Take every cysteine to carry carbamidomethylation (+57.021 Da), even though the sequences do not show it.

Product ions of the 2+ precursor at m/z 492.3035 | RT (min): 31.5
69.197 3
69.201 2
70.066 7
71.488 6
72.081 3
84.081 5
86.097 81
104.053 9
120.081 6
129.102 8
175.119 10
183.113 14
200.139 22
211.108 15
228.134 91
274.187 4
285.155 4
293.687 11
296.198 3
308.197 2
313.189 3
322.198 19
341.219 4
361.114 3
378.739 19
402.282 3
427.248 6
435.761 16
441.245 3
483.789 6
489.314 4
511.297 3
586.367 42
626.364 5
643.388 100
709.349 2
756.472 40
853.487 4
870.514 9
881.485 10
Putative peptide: LNIGPSKVR
P(correct): 0.99
Formula: C43H78N14O12
Precursor error: +0.1 ppm
Share of listed intensity explained: 88%
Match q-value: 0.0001
From protein: Collagen alpha-3(VI) chain (COL6A3, P12111)
Precursor neutral mass: 982.592 Da
Fragment matches: 175.119: y(1) | 274.187: y(2) | 402.282: y(3) | 489.314: y(4) | 586.367: y(5) | 293.687: y(5)++ | 643.388: y(6) | 322.198: y(6)++ | 756.472: y(7) | 378.739: y(7)++ | 870.514: y(8) | 435.761: y(8)++ | 228.134: b(2) | 341.219: b(3) | 626.364: y(6)-NH3 | 313.189: y(6)-H2O++ | 853.487: y(8)-NH3 | 427.248: y(8)-NH3++ | 211.108: b(2)-NH3 | 200.139: a(2) | 483.789: prec-NH3++ | 285.155: NIG internal | 70.066: P immonium | 72.081: V immonium | 84.081: K-NH3 immonium | 86.097: L/I immonium

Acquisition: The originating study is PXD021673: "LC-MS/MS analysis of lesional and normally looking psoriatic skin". Biological source: Homo sapiens. Recorded for this sample: material: healthy skin; clinical group: healthy volunteer. Enzymatic digestion was performed using trypsin. The measurements used Q Exactive as the mass spectrometer and HCD for fragmentation.